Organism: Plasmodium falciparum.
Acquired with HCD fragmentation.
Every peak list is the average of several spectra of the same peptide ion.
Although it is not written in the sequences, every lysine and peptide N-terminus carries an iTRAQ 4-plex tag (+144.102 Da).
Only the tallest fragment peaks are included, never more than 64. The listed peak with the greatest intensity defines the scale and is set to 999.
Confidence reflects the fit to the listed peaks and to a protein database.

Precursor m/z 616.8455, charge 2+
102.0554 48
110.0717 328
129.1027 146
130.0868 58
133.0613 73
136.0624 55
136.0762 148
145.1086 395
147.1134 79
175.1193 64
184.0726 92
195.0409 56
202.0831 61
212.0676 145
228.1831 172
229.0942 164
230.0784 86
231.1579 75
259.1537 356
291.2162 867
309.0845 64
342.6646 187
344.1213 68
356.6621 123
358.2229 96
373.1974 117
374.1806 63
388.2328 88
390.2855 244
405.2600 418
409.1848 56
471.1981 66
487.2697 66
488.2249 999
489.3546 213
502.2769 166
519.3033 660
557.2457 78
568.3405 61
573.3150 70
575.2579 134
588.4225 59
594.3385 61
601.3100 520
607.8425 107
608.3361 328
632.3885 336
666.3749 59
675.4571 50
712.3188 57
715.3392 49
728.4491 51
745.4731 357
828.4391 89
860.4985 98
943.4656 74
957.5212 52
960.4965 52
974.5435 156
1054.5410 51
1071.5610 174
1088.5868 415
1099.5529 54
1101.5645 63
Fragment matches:
291.2162 → y1 +K
405.2600 → y2 +N
519.3033 → y3 +N
632.3885 → y4 +I
745.4731 → y5 +L
860.4985 → y6 +D
974.5435 → y7 +N
259.1537 → b1 +N
373.1974 → b2 +N
488.2249 → b3 +D
601.3100 → b4 +L
828.4391 → b6 +IN
388.2328 → y2-NH3
502.2769 → y3-NH3
728.4491 → y5-NH3
957.5212 → y7-NH3
471.1981 → b3-NH3
231.1579 → a1
573.3150 → a4
607.8425 → precursor-H2O²⁺
608.3361 → precursor-NH3²⁺
202.0831 → ND-CO internal
229.0942 → NN internal
230.0784 → ND internal
145.1086 → tag ion
Likeliest peptide: NNDLINNK, probability 0.99
Elemental formula: C46[13C]6H89N15[15N]2O17
Monoisotopic mass: 1231.6764 Da
Intensity explained: 62%
Bonds covered: 7 of 7
Order not shown by the fragments: none